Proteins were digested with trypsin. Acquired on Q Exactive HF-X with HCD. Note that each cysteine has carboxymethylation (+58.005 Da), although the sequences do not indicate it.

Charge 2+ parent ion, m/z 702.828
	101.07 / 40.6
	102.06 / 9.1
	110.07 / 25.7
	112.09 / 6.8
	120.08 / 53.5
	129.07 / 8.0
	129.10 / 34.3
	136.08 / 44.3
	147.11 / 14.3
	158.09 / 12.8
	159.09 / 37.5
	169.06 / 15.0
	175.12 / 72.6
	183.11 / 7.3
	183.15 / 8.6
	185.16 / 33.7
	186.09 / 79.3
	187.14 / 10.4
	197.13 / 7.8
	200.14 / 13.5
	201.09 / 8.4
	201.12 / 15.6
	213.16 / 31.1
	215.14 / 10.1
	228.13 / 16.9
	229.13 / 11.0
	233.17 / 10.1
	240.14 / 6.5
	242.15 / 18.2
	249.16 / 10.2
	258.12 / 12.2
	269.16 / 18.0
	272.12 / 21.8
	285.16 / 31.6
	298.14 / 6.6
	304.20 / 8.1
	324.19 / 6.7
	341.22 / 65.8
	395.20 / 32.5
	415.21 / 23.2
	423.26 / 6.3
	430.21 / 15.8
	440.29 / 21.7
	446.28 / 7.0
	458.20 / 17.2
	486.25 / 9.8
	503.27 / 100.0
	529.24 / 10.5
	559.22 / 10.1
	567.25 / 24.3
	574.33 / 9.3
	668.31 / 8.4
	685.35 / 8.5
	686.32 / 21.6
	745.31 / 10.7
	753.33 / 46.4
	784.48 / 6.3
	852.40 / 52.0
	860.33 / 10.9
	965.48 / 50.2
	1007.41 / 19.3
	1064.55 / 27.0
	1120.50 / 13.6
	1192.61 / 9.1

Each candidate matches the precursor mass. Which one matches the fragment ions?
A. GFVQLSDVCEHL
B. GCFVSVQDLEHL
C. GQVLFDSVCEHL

Choice C, GQVLFDSVCEHL. b and y ions matched in the spectrum: 3 for A, 1 for B and 7 for C.

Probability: 0.99
What each peak is: 101.07 [imm. Q]; 102.06 [imm. E]; 110.07 [imm. H]; 120.08 [imm. F]; 158.09 [a2]; 169.06 [b2-NH3]; 186.09 [b2]; 269.16 [y2]; 285.16 [b3]; 341.22 [internal QVL]; 559.22 [y4]; 745.31 [y6]; 1007.41 [y8]; 1120.50 [y9]